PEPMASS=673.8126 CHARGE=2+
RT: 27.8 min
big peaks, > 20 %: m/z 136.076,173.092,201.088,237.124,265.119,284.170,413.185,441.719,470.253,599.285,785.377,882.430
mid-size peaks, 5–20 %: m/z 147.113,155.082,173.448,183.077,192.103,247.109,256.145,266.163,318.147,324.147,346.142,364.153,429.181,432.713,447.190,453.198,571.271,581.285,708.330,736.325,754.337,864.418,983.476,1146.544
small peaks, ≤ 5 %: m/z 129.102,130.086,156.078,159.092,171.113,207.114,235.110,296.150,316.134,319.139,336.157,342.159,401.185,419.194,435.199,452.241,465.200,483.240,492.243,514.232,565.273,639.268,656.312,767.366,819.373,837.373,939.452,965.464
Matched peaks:
129.102  y1-H2O
130.086  y1-NH3
136.076  imm. Y
147.113  y1
159.092  imm. W
173.092  a2
183.077  b2-H2O
201.088  b2
207.114  internal-AY-CO
235.110  internal-AY
237.124  internal-YT-CO
247.109  internal-YT-H2O
265.119  internal-YT
266.163  y2-H2O
284.170  y2
296.150  internal-WH-CO
324.147  internal-WH
336.157  a3
346.142  b3-H2O
364.153  b3
413.185  internal-PWE
432.713  y6-H2O²⁺
441.719  y6²⁺
447.190  b4-H2O
452.241  y3-H2O
465.200  b4
470.253  y3
483.240  y7-H2O²⁺
492.243  y7²⁺
514.232  internal-TPWE
581.285  y4-H2O
639.268  internal-WEWH
736.325  internal-PWEWH
767.366  y5-H2O
785.377  y5
864.418  y6-H2O
882.430  y6
965.464  y7-H2O
983.476  y7
1146.544  y8
Putative IDs: {"EAYTPWEWHK": "confident"}
Molecular formula: C65H83N15O17
Calculated monoisotopic mass: 1345.6091 Da
Precursor error: +1.1 ppm
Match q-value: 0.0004
From protein: Pseudaminic acid synthase (pseI, D5RFF8)
Protein positions: 241-250
Species: Fusobacterium nucleatum
Measured neutral mass: 1345.611 Da
Residues the ladder does not order: E1-A2, W6-E7

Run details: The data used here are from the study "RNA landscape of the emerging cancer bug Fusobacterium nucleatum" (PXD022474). Source organism: Fusobacterium nucleatum subsp. nucleatum ATCC 23726. Proteins alkylated, acetone precipitated and trypsin digested; peptides desalted and analysed by nano LC-MS/MS on an Orbitrap Fusion with PicoView ion source. Sample details: strain: ATCC 23726. The protein sample was treated with trypsin for digestion. Mass spectrometer Orbitrap Fusion, fragmentation HCD.